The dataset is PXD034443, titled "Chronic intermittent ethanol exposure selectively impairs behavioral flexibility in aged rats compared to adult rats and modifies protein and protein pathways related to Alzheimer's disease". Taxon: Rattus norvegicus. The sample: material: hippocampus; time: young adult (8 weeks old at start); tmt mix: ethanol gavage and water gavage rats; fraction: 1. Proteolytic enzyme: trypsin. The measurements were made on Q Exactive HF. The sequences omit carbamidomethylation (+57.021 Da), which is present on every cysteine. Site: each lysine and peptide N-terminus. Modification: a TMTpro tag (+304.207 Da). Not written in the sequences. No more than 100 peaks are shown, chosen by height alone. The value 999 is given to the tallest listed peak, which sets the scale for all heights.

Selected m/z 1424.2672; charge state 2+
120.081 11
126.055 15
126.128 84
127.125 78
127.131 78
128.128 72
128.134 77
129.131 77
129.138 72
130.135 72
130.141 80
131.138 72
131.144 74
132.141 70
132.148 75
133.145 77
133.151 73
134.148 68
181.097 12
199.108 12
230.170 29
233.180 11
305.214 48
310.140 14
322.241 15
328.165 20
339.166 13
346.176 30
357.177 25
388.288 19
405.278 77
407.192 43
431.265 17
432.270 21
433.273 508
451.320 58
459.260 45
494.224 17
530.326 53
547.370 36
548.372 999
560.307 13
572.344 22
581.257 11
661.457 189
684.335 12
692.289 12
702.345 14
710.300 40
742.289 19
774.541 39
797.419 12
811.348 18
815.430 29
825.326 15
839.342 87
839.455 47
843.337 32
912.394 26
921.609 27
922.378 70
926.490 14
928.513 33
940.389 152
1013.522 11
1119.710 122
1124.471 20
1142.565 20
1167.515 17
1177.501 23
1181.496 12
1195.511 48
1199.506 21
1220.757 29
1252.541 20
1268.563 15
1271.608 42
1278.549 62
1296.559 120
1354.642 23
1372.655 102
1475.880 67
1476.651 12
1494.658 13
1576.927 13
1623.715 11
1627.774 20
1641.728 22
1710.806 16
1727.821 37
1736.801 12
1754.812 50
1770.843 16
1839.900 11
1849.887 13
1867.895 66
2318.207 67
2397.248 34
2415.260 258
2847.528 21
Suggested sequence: QPPPDSSEETPSATPTFIIPK (confidence 0.99)
Modified residues: only the fixed ones
Elemental formula: C116[13C]14H205N25[15N]4O41
Cleavages seen: 15 of 20
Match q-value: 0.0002
Protein: Serine/threonine-protein phosphatase 2A activator (Ptpa, A0ABK0L0P6)
Protein positions: 7-27
Ion assignments: F immonium = 120.081, reporter ion = 126.128, reporter ion = 127.125, reporter ion = 127.131, reporter ion = 128.128, reporter ion = 128.134, reporter ion = 129.131, reporter ion = 129.138, reporter ion = 130.135, reporter ion = 130.141, reporter ion = 131.138, reporter ion = 131.144, reporter ion = 132.141, reporter ion = 132.148, reporter ion = 133.145, reporter ion = 133.151, reporter ion = 134.148, int TP-H2O = 181.097, int TP = 199.108, whole tag = 305.214, int PPD = 310.140, int PTF-H2O = 328.165, int PTF = 346.176, int TPSA = 357.177, a1 = 405.278, int PPPD = 407.192, b1 = 433.273, y1 = 451.320, int PTFI = 459.260, int PPPDS = 494.224, b2 = 530.326, y2 = 548.372, int PTFII = 572.344, int PPPDSS = 581.257, y3 = 661.457, y4 = 774.541, b5 = 839.455, y5 = 921.609, b6 = 926.490, b7 = 1013.522, y7 = 1119.710, b8 = 1142.565, y8 = 1220.757, b9 = 1271.608, b10-H2O = 1354.642, b10 = 1372.655, y11 = 1475.880, y12 = 1576.927, b13 = 1627.774, b14-H2O = 1710.806, y19 = 2318.207, y20 = 2415.260, prec = 2847.528